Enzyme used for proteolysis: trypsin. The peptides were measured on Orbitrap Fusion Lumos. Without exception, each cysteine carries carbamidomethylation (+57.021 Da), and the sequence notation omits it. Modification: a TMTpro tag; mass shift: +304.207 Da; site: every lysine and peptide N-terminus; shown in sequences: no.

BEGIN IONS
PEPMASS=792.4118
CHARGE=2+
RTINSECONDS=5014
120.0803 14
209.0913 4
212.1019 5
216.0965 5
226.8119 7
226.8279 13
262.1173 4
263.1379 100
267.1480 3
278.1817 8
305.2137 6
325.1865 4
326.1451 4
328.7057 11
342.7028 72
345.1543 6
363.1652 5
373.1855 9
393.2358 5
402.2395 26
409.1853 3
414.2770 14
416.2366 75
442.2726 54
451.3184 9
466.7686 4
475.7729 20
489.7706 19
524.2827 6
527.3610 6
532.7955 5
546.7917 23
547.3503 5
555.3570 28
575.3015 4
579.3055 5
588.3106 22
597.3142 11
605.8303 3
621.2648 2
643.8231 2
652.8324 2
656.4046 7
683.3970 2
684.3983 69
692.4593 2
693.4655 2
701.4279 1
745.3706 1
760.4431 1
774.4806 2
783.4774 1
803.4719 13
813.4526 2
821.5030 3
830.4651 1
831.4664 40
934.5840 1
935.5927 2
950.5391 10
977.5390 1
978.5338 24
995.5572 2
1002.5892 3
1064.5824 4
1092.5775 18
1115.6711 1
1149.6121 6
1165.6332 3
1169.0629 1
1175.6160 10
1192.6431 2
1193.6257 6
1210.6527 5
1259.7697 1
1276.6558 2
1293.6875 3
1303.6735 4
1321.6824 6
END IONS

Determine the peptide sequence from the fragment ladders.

Precursor: m/z 792.4118; charge: 2+; neutral mass: 1582.809 Da.

b ions, from the N-terminus, starting at a proton (1.007):
b1 442.2726: +441.2653 = H with the terminal +304.21
b2 555.3570: +113.0844 = L/I
b3 684.3983: +129.0413 = E
b4 831.4664: +147.0681 = F
b5 978.5338: +147.0674 = F
b6 1092.5775: +114.0437 = N
b7 1193.6257: +101.0482 = T
b8 1321.6824: +128.0567 = Q
Final b -> MH+ less water: 244.12 = a gap that could be F + P, or L/I + M

These steps get as far as HLEFFNTQ<244.12>, leaving the gaps open. L = Leu or Ile.

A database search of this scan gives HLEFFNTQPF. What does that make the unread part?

Gap 244.12 -> PF (244.121)
Whole peptide: calculated 1582.810 Da, measured 1582.809.

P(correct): 99%
Annotated peaks: y2 = 263.1379, b1 = 442.2726, b2 = 555.3570, b3 = 684.3983, b4 = 831.4664, b5 = 978.5338, b5(2+) = 489.7706, b6 = 1092.5775, b6(2+) = 546.7917, b7 = 1193.6257, b7(2+) = 597.3142, b8 = 1321.6824, y3-H2O = 373.1855, b4-H2O = 813.4526, b7-H2O = 1175.6160, b7-H2O(2+) = 588.3106, b8-H2O = 1303.6735, b8-NH3(2+) = 652.8324, a1 = 414.2770, a2 = 527.3610, a3 = 656.4046, a4 = 803.4719, a5 = 950.5391, a6 = 1064.5824, a7 = 1165.6332, a8 = 1293.6875, internal NT = 216.0965, internal FN = 262.1173, internal FNT-H2O = 345.1543, internal FNT = 363.1652, internal FFN = 409.1853, Imm-F = 120.0803, tag ion = 305.2137